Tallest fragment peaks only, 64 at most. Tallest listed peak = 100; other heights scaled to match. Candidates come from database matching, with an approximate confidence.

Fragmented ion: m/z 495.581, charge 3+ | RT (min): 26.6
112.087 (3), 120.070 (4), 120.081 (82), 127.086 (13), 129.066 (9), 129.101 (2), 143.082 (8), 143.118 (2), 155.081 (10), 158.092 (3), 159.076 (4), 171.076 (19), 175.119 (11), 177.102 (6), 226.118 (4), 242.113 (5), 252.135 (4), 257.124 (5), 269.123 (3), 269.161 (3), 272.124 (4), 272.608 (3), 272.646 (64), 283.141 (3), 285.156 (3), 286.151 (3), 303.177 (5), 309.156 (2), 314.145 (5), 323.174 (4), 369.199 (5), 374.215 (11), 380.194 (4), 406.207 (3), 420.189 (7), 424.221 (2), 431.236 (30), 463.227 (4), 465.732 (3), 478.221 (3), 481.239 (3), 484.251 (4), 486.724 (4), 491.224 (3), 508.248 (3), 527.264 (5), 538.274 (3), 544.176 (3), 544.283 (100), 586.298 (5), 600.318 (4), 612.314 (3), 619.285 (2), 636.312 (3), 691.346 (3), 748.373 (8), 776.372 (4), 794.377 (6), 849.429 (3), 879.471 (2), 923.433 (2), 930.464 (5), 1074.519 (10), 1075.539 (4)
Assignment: GAQGPPGATGFP[Oxidation]GAAGR
P(correct): 0.90
Backbone bonds with an ion: 12 of 16; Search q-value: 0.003; From protein: Collagen alpha-1(II) chain (COL2A1, P02458); Organism: Homo sapiens
Fragment assignments: 112.09 [imm(R-NH3)] | 120.08 [imm(F)] | 127.09 [internal GP-CO] | 129.07 [b2] | 143.08 [internal AA] | 155.08 [internal GP] | 158.09 [y1-NH3] | 159.08 [internal TG] | 171.08 [internal P[Oxidation]G] | 175.12 [y1] | 226.12 [internal PGA] | 242.11 [internal P[Oxidation]GA] | 252.14 [internal GPP] | 257.12 [b3] | 272.65 [y6^2] | 283.14 [internal QGP] | 286.15 [y3-NH3] | 303.18 [y3] | 309.16 [internal GPPG] | 314.15 [b4] | 323.17 [internal PPGA] | 374.22 [y4] | 380.19 [internal QGPP] | 424.22 [internal PPGAT] | 431.24 [y5] | 481.24 [internal PPGATG] | 491.22 [b6-NH3] | 508.25 [b6] | 544.28 [y6] | 586.30 [y13^2] | 619.29 [b8-NH3] | 636.31 [b8] | 691.35 [y7] | 748.37 [y8] | 776.37 [b10-H2O] | 794.38 [b10] | 923.43 [b11-H2O]

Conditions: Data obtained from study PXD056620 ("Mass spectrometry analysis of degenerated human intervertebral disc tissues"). Organism(s): Homo sapiens. The proteins had been digested by trypsin. Fragment spectra were generated by HCD and measured on Q Exactive HF.